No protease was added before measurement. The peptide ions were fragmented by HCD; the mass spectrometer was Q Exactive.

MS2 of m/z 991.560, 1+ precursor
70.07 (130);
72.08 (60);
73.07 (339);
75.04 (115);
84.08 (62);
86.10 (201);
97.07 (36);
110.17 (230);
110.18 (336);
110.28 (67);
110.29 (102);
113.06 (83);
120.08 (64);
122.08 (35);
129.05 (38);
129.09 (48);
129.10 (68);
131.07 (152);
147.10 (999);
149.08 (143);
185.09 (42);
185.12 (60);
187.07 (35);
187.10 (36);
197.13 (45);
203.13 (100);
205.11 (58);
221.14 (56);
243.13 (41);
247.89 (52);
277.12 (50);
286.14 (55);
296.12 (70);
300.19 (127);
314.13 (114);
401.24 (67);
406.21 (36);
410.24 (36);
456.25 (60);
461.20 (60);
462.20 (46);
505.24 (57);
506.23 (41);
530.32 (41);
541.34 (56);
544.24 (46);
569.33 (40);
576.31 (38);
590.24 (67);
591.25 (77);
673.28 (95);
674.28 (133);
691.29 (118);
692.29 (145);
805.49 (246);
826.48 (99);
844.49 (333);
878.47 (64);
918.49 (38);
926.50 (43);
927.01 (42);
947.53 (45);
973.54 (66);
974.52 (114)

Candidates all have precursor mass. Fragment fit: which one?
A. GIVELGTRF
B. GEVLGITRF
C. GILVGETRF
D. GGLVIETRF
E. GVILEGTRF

B: GEVLGITRF. b and y ions matched in the spectrum: 2 for A, 6 for B, 2 for C, 2 for D and 2 for E.

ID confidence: high, 99%
Peak assignments:
72.08  imm. V
86.10  imm. L/I
120.08  imm. F
187.07  b2
286.14  b3
456.25  b5
541.34  a6
569.33  b6
576.31  y5-NH3
805.49  y7
826.48  b8
973.54  precursor-H2O
974.52  precursor-NH3